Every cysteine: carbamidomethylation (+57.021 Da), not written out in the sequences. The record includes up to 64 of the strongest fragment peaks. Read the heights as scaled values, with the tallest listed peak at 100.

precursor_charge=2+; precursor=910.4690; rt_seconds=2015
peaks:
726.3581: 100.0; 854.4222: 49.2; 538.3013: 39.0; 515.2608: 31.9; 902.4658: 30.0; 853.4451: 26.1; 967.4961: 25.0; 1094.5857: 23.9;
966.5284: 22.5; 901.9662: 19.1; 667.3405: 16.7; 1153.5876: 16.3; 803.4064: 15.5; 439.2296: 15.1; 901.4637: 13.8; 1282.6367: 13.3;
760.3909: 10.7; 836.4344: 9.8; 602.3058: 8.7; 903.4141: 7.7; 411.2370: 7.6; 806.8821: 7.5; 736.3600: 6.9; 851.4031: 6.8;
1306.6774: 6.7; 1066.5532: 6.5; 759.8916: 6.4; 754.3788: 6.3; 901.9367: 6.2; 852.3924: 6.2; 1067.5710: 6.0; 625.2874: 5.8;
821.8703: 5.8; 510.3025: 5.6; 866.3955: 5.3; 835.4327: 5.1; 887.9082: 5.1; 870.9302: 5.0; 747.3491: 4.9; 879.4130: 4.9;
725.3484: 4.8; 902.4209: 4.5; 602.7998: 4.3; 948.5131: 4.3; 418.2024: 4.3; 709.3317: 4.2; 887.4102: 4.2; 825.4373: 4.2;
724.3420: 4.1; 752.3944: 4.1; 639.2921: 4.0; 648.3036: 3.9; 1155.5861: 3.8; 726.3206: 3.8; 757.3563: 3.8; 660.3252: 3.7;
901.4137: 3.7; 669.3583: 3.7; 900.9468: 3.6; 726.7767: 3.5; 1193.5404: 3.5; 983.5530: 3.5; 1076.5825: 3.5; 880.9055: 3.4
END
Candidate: LTSHVDTVLQPNPNER
Conf.: 0.99
Molecular formula: C77H126N24O27
Calculated mass: 1818.9224 Da
Precursor mass error: +0.6 ppm
Share of listed intensity explained: 70%
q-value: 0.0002
Measured neutral mass: 1818.923 Da
Peak identities:
- y3, 418.2024
- y4, 515.2608
- y6, 726.3581
- y7, 854.4222
- y8, 967.4961
- y9, 1066.5532
- y11, 1282.6367
- y13++, 759.8916
- y14++, 803.4064
- b4, 439.2296
- b5, 538.3013
- b7, 754.3788
- b8, 853.4451
- b9, 966.5284
- b10, 1094.5857
- y6-NH3, 709.3317
- b7-H2O, 736.3600
- b8-H2O, 835.4327
- b9-H2O, 948.5131
- b10-H2O, 1076.5825
- a4, 411.2370
- a5, 510.3025
- prec-H2O++, 901.4637
- prec-NH3++, 901.9662
- y13++ iso1, 760.3909
- prec-NH3++ iso1, 902.4658

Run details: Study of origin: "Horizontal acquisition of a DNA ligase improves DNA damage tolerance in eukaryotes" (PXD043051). Organism(s): Adineta vaga. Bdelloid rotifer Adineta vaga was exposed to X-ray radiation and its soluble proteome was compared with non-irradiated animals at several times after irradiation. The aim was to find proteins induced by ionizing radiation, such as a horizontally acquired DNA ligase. The sample: material: whole animal soluble protein extract. Proteolytic enzyme: trypsin. Instrument | timsTOF Pro.